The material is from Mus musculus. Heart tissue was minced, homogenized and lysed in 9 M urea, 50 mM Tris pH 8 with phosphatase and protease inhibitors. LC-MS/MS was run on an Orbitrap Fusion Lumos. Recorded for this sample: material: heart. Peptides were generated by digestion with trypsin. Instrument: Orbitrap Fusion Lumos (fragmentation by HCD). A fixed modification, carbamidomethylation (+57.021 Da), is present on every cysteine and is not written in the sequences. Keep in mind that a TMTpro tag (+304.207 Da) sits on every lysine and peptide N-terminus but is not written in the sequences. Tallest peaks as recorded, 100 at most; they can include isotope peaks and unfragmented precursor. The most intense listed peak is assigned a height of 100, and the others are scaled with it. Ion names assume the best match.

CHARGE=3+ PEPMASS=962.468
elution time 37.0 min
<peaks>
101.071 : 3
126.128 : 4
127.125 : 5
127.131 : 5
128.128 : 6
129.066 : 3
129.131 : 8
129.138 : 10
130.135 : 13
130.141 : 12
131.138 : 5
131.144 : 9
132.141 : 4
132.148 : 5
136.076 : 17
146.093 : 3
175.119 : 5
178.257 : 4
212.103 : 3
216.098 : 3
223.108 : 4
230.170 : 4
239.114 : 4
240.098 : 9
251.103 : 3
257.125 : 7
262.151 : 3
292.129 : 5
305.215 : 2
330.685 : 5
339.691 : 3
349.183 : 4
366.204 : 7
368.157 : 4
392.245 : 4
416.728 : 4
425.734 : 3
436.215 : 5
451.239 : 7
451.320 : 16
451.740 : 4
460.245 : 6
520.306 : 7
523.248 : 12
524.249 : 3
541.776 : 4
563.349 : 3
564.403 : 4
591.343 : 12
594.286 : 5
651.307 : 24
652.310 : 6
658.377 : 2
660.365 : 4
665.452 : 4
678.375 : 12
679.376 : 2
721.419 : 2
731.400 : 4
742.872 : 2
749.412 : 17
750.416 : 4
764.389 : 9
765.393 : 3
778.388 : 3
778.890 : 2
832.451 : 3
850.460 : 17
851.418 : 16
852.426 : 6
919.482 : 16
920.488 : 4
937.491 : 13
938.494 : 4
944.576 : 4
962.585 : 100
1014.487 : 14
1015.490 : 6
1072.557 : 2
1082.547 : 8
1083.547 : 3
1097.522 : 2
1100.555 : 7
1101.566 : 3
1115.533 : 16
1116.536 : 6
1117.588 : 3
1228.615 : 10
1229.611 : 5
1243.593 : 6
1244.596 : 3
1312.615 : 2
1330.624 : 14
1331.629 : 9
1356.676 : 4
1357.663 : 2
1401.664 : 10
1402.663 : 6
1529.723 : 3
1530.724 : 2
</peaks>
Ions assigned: y7 651.307, b6 850.460, imm. Y 136.076, b5 749.412, y9 851.418, y11 1115.533, b7-18 919.482, y10 1014.487, y13 1330.624, tag reporter 130.135, b7 937.491, b3 591.343, b4 678.375, y5 523.248, tag reporter 130.141, y14 1401.664, b9 1228.615, tag reporter 129.138, y8 764.389, tag reporter 131.144, y13 M+1 1331.629, b8-18 1082.547, tag reporter 129.131, b8 1100.555, int QQ 257.125, b2 520.306, y12 1243.593, y10 M+1 1015.490, y14 M+1 1402.663, y9 M+1 852.426, tag reporter 128.128, y7 M+1 652.310, y11 M+1 1116.536, y4 436.215, int YQ 292.129, tag reporter 127.131, y6 594.286, y1 175.119, b9 M+1 1229.611, tag reporter 127.125, tag reporter 131.138, tag reporter 132.148, b1 392.245, b7-18 M+1 920.488, b5 M+1 750.416, tag reporter 126.128, b7 M+1 938.494, tag reporter 132.141, b5-18 731.400, b4-18 660.365, int SY-28 223.108, b10 1356.676, y3 349.183, b8-18 M+1 1083.547, y12 M+1 1244.596, y2 262.151, imm. Q 101.071, int SY 251.103, y15 1529.723, y8 M+1 765.393, b6-18 832.451, b8 M+1 1101.566, int SQ 216.098, y5 M+1 524.249, int GA 129.066, a3 563.349, y15 M+1 1530.724, y11-18 1097.522, a8 1072.557, a5 721.419, b4 M+1 679.376, y13-18 1312.615, intact tag 305.215
Assignment: SQASATSYQQQASQTYSLGASSSSR
Chance of being right: 99%
Other candidates: none in contention
PTMs: only the fixed ones | Monoisotopic mass: 2884.3760 Da | Share of listed intensity explained: 70% | From protein: Myomesin-1 (Myom1, Q62234) | Location: 62-86 | Neutral mass: 2884.382 Da